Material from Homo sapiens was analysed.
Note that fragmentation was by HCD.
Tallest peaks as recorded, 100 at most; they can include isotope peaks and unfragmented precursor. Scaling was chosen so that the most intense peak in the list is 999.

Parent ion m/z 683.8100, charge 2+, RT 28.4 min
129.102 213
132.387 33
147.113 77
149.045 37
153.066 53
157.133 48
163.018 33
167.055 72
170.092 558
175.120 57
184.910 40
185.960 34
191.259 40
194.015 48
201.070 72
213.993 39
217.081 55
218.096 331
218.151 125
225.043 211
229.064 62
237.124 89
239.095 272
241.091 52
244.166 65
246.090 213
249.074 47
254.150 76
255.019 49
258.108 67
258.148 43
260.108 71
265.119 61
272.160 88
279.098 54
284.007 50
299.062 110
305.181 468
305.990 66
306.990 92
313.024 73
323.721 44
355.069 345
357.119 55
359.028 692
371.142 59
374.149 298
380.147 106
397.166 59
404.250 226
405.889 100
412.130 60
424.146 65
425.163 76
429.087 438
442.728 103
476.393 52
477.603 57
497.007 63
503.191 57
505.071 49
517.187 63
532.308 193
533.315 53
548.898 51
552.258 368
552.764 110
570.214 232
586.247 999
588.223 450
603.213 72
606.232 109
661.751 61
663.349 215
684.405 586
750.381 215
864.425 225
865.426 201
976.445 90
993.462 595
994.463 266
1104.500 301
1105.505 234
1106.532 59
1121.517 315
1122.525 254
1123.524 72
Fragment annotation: 147.113 [y1] | 218.151 [y2] | 305.181 [y3] | 404.250 [y4] | 532.308 [y5] | 663.349 [y6] | 750.381 [y7] | 864.425 [y8] | 993.462 [y9] | 1121.517 [y10] | 246.090 [b2] | 374.149 [b3] | 503.191 [b4] | 129.102 [y1-18] | 976.445 [y9-17] | 1104.500 [y10-17] | 552.258 [y10-18^2] | 229.064 [b2-17] | 357.119 [b3-17] | 218.096 [a2] | 533.315 [y5 M+1] | 552.764 [y10-18^2 M+1] | 865.426 [y8 M+1] | 994.463 [y9 M+1] | 1105.505 [y10-17 M+1] | 1122.525 [y10 M+1] | 1123.524 [y10 M+2]
Candidate peptides:
1. NMQENSMQVSAK: very strong
Mass error: +2.8 ppm
Backbone bonds with an ion: 10 of 11
Protein: Glypican-6 (GPC6, Q9Y625)
Position in protein: 325-336